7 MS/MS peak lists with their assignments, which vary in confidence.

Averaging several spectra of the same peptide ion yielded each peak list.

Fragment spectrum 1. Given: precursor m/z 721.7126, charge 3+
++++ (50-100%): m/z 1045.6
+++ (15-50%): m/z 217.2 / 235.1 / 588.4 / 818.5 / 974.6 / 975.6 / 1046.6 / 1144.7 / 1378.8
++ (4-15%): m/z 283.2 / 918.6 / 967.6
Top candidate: FPNVILTPHVAGVTEYSYR
Chance of being right: 90%
Labelled peaks:
588.4: y4
818.5: y6 +TE
974.6: y8 +GV
1045.6: y9 +A
1144.7: y10 +V
1378.8: y12 +PH
217.2: a2
975.6: y8 13C
1046.6: y9 13C

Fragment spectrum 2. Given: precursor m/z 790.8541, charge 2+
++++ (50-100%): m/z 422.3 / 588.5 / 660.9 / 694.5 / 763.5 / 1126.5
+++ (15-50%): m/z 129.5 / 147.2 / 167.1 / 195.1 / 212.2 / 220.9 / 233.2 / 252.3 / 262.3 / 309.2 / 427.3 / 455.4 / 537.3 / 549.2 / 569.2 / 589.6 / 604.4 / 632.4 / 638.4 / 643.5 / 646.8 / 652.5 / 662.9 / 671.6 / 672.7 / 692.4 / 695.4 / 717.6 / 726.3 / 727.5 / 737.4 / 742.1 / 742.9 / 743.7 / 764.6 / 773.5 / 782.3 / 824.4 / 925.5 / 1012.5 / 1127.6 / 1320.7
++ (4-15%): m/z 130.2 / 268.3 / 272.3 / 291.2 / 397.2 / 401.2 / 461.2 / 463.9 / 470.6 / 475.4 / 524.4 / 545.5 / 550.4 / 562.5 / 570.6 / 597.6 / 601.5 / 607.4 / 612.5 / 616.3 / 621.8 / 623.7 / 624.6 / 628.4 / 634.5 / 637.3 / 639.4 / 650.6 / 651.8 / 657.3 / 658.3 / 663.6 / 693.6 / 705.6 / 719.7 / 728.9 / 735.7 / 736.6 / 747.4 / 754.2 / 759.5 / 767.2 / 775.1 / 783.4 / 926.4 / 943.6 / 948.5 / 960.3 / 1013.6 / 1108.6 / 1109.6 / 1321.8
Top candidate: FIGHNSTSVTDC(cam)DK
Chance of being right: 99%
Labelled peaks:
147.2: y1 +K
262.3: y2 +D
422.3: y3 +C(cam)
537.3: y4 +D
638.4: y5 +T
737.4: y6 +V
824.4: y7 +S
925.5: y8 +T
1012.5: y9 +S
1126.5: y10 +N
632.4: y11++ +H
1320.7: y12 +G
660.9: y12++
717.6: y13++ +I
455.4: b4
569.2: b5 +N
943.6: b9
1108.6: y10-H2O
233.2: a2
427.3: a4
628.4: a6
782.3: precursor-H2O++
926.4: y8 13C
1013.6: y9 13C
1127.6: y10 13C
1321.8: y12 13C

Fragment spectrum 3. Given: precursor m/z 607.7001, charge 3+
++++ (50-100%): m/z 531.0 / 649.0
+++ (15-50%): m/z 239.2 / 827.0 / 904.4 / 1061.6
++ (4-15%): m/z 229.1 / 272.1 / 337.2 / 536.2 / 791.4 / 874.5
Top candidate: GILLGAVHGIVEALFRR
Chance of being right: 90%
Labelled peaks:
791.4: y6
531.0: y9++ +GIV
649.0: y11++ +VH
874.5: y16-NH3++

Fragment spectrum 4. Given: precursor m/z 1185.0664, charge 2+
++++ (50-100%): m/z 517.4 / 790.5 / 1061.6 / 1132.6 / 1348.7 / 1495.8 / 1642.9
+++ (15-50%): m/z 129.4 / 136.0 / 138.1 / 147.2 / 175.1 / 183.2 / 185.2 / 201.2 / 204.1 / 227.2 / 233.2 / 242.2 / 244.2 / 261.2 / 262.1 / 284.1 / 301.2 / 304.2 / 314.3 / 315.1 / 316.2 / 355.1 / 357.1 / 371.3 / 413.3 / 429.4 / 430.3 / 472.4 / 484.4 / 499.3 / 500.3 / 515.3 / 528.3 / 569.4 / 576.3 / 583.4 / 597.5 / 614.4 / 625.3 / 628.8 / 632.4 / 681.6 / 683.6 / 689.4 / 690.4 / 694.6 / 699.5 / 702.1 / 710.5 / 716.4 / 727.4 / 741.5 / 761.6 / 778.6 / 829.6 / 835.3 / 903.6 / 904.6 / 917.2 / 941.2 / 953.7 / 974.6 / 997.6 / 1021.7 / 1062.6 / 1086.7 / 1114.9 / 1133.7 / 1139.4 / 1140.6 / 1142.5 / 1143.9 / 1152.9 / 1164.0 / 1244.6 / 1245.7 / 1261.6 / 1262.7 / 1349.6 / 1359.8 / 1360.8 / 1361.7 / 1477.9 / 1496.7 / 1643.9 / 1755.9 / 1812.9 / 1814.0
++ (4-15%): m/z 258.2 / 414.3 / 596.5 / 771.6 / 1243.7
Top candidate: LAEDQGLFFSEASALTGDNVER
Chance of being right: 99%
Labelled peaks:
175.1: y1 +R
304.2: y2 +E
517.4: y4 +NV
632.4: y5 +D
689.4: y6 +G
790.5: y7 +T
903.6: y8 +L
974.6: y9 +A
1061.6: y10 +S
1132.6: y11 +A
1261.6: y12 +E
1348.7: y13 +S
1495.8: y14 +F
1642.9: y15 +F
1755.9: y16 +L
1812.9: y17 +G
185.2: b2 +LA
314.3: b3 +E
429.4: b4 +D
614.4: b6 +QG
727.4: b7 +L
1021.7: b9 +FF
1243.7: y12-H2O
710.5: b7-NH3
699.5: a7
690.4: y6 13C
904.6: y8 13C
1062.6: y10 13C
1133.7: y11 13C
1262.7: y12 13C
1349.6: y13 13C
1496.7: y14 13C
1643.9: y15 13C
1814.0: y17 13C

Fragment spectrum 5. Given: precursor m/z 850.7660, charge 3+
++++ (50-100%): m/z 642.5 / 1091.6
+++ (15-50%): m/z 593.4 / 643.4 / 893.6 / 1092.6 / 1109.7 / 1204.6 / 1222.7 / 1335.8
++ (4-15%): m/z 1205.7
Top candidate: HLSAIAANDESILSNTN(deam)GVPGFPPK
Chance of being right: 75%
Also possible: HLSAIAANDESILSN(deam)TNGVPGFPPK, 15%
Localization is not certain.
Labelled peaks for the first candidate:
642.5: y6
593.4: b6
893.6: b9 +AND
1109.7: b11 +ES
1222.7: b12 +I
1335.8: b13 +L
1091.6: b11-H2O
1204.6: b12-H2O
643.4: y6 13C
1205.7: b12-H2O 13C

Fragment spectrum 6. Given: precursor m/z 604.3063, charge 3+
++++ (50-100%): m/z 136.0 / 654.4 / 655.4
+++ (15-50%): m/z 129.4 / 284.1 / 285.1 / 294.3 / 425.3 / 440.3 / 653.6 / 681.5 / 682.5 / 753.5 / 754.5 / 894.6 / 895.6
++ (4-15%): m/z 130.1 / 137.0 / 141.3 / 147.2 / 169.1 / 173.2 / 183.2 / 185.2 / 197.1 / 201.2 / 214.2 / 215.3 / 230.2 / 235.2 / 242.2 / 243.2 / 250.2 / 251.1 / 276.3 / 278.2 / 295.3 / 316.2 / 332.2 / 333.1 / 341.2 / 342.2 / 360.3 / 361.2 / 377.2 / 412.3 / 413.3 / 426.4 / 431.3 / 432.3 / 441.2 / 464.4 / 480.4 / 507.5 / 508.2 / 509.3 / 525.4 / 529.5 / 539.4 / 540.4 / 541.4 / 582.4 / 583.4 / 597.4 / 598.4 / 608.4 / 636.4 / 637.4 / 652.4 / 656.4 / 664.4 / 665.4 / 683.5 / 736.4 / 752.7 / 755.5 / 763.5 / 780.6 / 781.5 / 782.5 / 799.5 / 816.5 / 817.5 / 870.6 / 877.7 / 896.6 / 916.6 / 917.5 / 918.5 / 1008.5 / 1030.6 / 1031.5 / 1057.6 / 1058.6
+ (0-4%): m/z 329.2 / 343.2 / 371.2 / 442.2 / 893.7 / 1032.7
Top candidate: KIPADGVVN(deam)YVGGDMFK
Chance of being right: 99%
Labelled peaks:
147.2: y1 +K
294.3: y2 +F
425.3: y3 +M
540.4: y4 +D
597.4: y5 +G
654.4: y6 +G
753.5: y7 +V
377.2: y7++
916.6: y8 +Y
242.2: b2 +KI
525.4: b5 +PAD
582.4: b6 +G
681.5: b7 +V
341.2: b7++
780.6: b8 +V
895.6: b9 +N(deam)
1058.6: b10 +Y
130.1: y1-NH3
276.3: y2-H2O
736.4: y7-NH3
664.4: b7-NH3
214.2: a2
136.0: immonium Y
896.6: b9 13C

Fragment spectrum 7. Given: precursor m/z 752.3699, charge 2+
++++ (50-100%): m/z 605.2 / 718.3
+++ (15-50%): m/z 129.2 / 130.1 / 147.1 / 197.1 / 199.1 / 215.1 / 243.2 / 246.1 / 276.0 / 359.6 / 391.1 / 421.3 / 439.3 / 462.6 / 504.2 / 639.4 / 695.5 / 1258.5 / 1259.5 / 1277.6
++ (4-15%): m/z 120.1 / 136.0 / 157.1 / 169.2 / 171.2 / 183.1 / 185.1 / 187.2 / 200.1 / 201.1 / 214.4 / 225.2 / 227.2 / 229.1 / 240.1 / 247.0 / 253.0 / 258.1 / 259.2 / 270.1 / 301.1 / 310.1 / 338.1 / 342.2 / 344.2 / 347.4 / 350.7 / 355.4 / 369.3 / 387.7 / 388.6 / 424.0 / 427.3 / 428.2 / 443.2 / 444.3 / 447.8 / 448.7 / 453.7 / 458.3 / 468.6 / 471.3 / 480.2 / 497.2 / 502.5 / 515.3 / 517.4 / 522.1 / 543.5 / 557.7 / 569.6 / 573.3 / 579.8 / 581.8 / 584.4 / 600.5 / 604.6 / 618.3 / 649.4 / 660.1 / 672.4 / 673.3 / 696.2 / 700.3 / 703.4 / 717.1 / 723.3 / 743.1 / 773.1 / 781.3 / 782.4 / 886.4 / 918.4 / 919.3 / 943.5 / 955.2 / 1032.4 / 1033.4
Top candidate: ILDEDHYGLSDVK
Chance of being right: 99%
Labelled peaks:
147.1: y1 +K
246.1: y2 +V
618.3: y6
781.3: y7 +Y
391.1: y7++
918.4: y8 +H
517.4: y9++ +D
581.8: y10++ +E
1277.6: y11 +D
639.4: y11++
227.2: b2 +IL
342.2: b3 +D
471.3: b4 +E
723.3: b6 +DH
886.4: b7 +Y
943.5: b8 +G
1258.5: b11 +LSD
229.1: y2-NH3
344.2: y3-NH3
199.1: a2
443.2: a4
136.0: immonium Y
782.4: y7 13C
919.3: y8 13C

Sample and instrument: This sample is of Zea mays origin. The fragmentation method was HCD. Fragment masses are of low resolution, good to about 0.5 m/z.